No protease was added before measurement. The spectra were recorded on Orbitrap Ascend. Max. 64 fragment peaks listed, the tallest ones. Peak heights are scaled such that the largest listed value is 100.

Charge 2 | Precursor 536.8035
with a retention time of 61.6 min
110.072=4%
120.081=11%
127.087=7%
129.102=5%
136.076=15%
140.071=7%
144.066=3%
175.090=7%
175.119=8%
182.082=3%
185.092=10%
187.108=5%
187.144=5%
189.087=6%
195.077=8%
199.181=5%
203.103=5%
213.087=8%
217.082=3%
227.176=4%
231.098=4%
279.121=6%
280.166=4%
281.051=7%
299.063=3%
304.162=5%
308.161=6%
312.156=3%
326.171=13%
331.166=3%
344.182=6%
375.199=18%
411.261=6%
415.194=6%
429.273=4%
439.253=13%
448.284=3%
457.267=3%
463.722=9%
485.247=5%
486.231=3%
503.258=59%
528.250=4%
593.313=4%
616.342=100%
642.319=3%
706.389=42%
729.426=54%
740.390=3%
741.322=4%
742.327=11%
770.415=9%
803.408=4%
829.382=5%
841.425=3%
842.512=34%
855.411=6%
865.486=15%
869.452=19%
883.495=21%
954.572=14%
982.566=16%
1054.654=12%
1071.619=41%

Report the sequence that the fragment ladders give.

From precursor m/z 536.8035 and charge 2+, the neutral mass comes to 1071.592 Da.

y series (read from the C-terminus; start 19.018, water plus a proton):
y1 175.119: +156.101 = R
y2 304.162: +129.043 = E
y3 375.199: +71.037 = A
y4 503.258: +128.059 = Q
y5 616.342: +113.084 = L/I
y6 729.426: +113.084 = L/I
y7 842.512: +113.086 = L/I
The gap from the last y ion to the whole peptide (MH+) is 230.09, which corresponds to a gap (could be E + T, in either order)

Reading the b ions from the N-terminus, with a proton (1.007) as the start:
b2 231.098: +230.091 = a gap (could be E + T, or M + V, in either order)
b3 344.182: +113.084 = L/I
b4 457.267: +113.085 = L/I

These steps get as far as [gap 230.091]LLLQAER, leaving the gaps open. Leu and Ile weigh the same, so both are written L.

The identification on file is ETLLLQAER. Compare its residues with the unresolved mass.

230.091 = ET (calculated 230.090)
Peptide mass: 1071.592 Da (calculated).

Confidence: 99%
Peak labels: y(1) 175.119 | y(2) 304.162 | y(3) 375.199 | y(4) 503.258 | y(5) 616.342 | y(6) 729.426 | y(7) 842.512 | b(2) 231.098 | b(3) 344.182 | b(4) 457.267 | y(4)-H2O 485.247 | y(4)-NH3 486.231 | b(2)-H2O 213.087 | b(3)-H2O 326.171 | b(4)-H2O 439.253 | a(2) 203.103 | a(4) 429.273 | int LL-CO 199.181 | int LL 227.176